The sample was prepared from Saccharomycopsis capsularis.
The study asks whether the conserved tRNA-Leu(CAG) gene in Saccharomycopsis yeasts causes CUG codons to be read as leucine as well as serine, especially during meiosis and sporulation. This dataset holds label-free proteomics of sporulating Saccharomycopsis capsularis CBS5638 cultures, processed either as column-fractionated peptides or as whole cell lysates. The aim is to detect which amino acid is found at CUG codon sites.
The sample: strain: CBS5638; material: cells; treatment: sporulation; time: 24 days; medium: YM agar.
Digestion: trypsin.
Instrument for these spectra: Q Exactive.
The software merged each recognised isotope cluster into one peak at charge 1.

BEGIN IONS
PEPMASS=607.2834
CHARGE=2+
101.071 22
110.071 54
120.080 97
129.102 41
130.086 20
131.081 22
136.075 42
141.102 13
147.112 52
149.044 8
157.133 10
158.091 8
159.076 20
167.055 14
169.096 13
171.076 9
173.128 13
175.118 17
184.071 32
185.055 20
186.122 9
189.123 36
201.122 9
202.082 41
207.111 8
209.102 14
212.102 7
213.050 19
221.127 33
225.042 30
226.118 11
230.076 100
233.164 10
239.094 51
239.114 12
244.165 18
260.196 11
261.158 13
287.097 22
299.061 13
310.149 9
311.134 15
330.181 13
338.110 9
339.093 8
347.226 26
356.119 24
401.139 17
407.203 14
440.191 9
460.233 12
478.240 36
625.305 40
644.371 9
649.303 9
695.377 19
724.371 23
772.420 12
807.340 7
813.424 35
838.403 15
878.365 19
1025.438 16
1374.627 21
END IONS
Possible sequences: {"NDGNPATHAFVA": "99%"}
Elemental formula: C52H76N16O18
Calculated mass: 1212.5523 Da
Share of listed intensity explained: 40%
Backbone bonds with an ion: 6 of 11
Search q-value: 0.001
Protein match: Aconitate hydratase, mitochondrial (DASC09_030410, A0AAV5QMB7)
Location: 482-493
Neutral mass: 1212.552 Da
Cleavage: one end was not made by the enzyme
Matched peaks: 230.076 b2, 120.080 imm F, 110.071 imm H, 202.082 a2, 625.305 internal-PATHAF, 189.123 y2, 478.240 internal-PATHA, 813.424 y8, 287.097 b3, 213.050 b2-NH3, 878.365 b9, 401.139 b4, 1025.438 b10, 407.203 internal-PATH, 310.149 internal-ATH, 807.340 b8